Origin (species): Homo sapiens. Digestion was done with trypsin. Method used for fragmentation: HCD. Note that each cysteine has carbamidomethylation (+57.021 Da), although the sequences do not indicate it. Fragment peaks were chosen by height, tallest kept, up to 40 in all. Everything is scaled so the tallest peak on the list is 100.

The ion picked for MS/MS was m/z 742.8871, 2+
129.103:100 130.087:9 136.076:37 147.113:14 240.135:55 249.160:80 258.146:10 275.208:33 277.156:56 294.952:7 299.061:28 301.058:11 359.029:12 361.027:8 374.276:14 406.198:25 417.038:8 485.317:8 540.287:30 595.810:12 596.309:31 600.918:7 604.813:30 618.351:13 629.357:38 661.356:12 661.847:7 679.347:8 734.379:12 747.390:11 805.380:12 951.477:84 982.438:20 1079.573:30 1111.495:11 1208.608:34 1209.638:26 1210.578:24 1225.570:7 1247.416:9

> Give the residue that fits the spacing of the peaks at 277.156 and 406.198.
A difference of 129.042 is observed; it matches glutamate (E), residue mass 129.043.

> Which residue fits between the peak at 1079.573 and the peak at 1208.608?
Measured gap 129.035 versus residue mass 129.043: a match to glutamate (E).

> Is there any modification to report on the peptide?
None.

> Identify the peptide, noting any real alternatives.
{"YLEKGFEDEVKK": "99%"}

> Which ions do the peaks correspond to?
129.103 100 y_1-H2O
130.087 9 y_1-NH3
136.076 37 immonium Y
147.113 14 y_1
240.135 55 int. EK-H2O
249.160 80 a_2
258.146 10 int. EK
275.208 33 y_2
277.156 56 b_2
294.952 7 ?
299.061 28 ?
301.058 11 ?
359.029 12 ?
361.027 8 ?
374.276 14 y_3
406.198 25 b_3
417.038 8 ?
485.317 8 ?
540.287 30 y_9++
595.810 12 y_10-H2O++
596.309 31 ?
600.918 7 ?
604.813 30 y_10++
618.351 13 y_5
629.357 38 ?
661.356 12 y_11++
661.847 7 ?
679.347 8 ?
734.379 12 prec-NH3++
747.390 11 y_6
805.380 12 ?
951.477 84 y_8
982.438 20 ?
1079.573 30 y_9
1111.495 11 b_9
1208.608 34 y_10
1209.638 26 ?
1210.578 24 b_10
1225.570 7 ?
1247.416 9 ?

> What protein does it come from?
eIF5-mimic protein 2 (BZW1, Q7L1Q6), residues 123 to 134.

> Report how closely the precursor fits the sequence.
Computed m/z 742.8852, giving +2.5 ppm error.

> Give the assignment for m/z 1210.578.
What appears at m/z 1210.578 is b_10, namely the first 10 residues (YLEKGFEDEV), charge 1+.